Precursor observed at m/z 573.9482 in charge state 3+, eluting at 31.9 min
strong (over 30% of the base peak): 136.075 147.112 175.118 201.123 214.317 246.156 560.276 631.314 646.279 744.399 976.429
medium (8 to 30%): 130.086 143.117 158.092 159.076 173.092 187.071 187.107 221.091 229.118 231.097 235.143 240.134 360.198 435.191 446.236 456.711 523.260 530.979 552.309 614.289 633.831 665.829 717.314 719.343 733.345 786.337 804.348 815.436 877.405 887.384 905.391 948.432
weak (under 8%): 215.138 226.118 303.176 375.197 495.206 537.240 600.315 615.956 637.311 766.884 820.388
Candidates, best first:
1. SRSQ(deam)GEASTALANAEAR (90%)
Molecular formula: C67H114N24O29
Precursor mass error: +2.6 ppm
Bond coverage: 11 of 16
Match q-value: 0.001
Measured neutral mass: 1718.823 Da
Fragment matches: 158.09 (y1-NH3); 159.08 (int. AS); 173.09 (int. TA); 175.12 (y1); 187.07 (int. Q(deam)G); 246.16 (y2); 303.18 (a3); 375.20 (y3); 446.24 (y4); 560.28 (y5); 614.29 (y6-NH3); 631.31 (y6); 646.28 (b6); 717.31 (b7); 744.40 (y7); 786.34 (b8-H2O); 804.35 (b8); 815.44 (y8); 887.38 (b9-H2O); 905.39 (b9); 948.43 (a10); 976.43 (b10)

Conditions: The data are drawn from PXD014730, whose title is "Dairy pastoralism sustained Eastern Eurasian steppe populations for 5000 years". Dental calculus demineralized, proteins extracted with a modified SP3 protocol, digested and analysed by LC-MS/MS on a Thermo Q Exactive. Recorded for this sample: organism: Homo sapiens (ancient); material: dental calculus; extract: demineralized, SP3 protein extraction. Cleavage enzyme: trypsin. The spectra were recorded on Q Exactive.